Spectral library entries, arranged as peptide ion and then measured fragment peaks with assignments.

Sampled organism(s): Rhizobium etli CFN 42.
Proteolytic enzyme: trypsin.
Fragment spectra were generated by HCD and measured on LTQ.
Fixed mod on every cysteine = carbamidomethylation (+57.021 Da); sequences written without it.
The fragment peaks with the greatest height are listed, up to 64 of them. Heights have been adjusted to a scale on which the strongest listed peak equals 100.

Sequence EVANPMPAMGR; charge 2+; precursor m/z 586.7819
110.07 2
129.11 6
136.08 1
158.09 1 y1-NH3
169.13 1
173.13 2
175.12 6 y1
178.26 6
182.08 2
183.11 3
186.09 4
189.09 2
197.13 2
199.18 44
201.11 2
201.12 12 a2
211.11 2 b2-H2O
215.14 1
217.08 5
227.18 21
229.10 2
229.12 6 b2
243.13 1
246.16 3
247.14 1
266.14 1 y5++
282.15 3 b3-H2O
296.20 2
300.16 2 b3
312.16 3
314.21 4
330.17 5
351.17 3
359.21 2
374.22 6
380.19 4 y7++
396.19 2 b4-H2O
415.26 1
420.18 1
425.24 3
443.25 4
472.78 2
488.26 11
489.25 1
521.27 1
531.27 18 y5
545.30 2
577.81 3
617.30 20
649.37 3
662.31 4 y6
718.43 2
730.39 20
748.44 3
759.37 33 y7
859.43 12
873.41 6 y8
928.45 3
929.45 5
931.49 2
944.45 10 y9
946.46 100
956.44 2
1059.55 12
Est. probability: 99%